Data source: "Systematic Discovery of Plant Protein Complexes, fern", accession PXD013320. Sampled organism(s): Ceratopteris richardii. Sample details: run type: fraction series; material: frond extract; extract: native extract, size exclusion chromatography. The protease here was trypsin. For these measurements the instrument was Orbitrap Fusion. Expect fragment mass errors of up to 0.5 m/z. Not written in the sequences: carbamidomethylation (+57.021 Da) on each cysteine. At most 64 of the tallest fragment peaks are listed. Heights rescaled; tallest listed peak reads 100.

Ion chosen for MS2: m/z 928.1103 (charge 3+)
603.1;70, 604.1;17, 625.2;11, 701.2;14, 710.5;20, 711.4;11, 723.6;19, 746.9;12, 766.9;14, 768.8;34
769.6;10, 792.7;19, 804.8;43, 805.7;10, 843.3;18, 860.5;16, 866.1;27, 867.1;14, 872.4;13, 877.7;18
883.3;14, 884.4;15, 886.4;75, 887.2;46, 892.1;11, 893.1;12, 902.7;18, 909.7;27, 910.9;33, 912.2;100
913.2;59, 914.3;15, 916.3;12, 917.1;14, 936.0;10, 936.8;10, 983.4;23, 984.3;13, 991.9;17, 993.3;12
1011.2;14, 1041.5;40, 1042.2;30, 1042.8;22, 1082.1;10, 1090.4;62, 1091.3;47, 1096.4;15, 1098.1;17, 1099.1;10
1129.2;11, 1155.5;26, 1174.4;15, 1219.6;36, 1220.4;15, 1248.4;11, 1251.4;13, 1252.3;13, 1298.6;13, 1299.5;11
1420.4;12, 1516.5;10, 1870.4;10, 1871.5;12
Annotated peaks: 912.2 y8, 886.4 b16++, 603.1 y5, 1090.4 b20++, 913.2 y8 iso1, 804.8 b15++, 1041.5 y18++, 1219.6 y21++, 1155.5 y20++, 723.6 b14++, 604.1 y5 iso1, 1098.1 y19++, 991.9 y17++, 1174.4 y10, 884.4 y15++, 1298.6 y23++, 936.0 b17++
Interpretation: DASAENIVQSHVGHYYVPPDPMEVK - confident, 99%
Molecular formula: C123H184N32O40S; Intensity explained: 45%; Bonds covered: 12 of 24; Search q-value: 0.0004; Source protein: Ureidoglycolate hydrolase (KP509_04G040400, A0A8T2V452); Protein positions: 136-160; Organism: Ceratopteris richardii